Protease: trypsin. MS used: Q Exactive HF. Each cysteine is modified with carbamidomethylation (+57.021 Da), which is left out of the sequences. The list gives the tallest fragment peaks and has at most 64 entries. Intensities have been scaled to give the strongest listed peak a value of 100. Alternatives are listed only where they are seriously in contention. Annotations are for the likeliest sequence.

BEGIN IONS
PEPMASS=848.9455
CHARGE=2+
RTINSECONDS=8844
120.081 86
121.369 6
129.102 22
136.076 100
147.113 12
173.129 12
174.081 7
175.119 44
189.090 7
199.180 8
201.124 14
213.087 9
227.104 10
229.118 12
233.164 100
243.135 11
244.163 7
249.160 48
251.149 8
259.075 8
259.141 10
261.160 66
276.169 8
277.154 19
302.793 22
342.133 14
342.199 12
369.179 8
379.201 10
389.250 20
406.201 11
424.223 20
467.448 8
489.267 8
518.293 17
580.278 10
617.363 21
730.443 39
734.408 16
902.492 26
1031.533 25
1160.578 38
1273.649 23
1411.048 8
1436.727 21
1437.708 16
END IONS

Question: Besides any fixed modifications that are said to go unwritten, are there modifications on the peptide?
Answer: The answer is no.

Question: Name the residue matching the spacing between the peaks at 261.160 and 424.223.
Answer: Observed 163.063, residue mass 163.063, matched to tyrosine (Y).

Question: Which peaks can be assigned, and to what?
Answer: 175.119 [y1], 276.169 [y2], 389.250 [y3], 518.293 [y4], 617.363 [y5], 730.443 [y6], 902.492 [y8], 1031.533 [y9], 1160.578 [y10], 1436.727 [y12], 261.160 [b2], 424.223 [b3], 259.141 [y2-17], 233.164 [a2], 201.124 [int DI-28], 229.118 [int DI], 243.135 [int LE], 249.160 [int IY-28], 277.154 [int IY], 120.081 [imm(F)], 136.076 [imm(Y)]

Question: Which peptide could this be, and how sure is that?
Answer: FIYLEEGDIVEITR
Estimated confidence: 99%
Could also be: n/a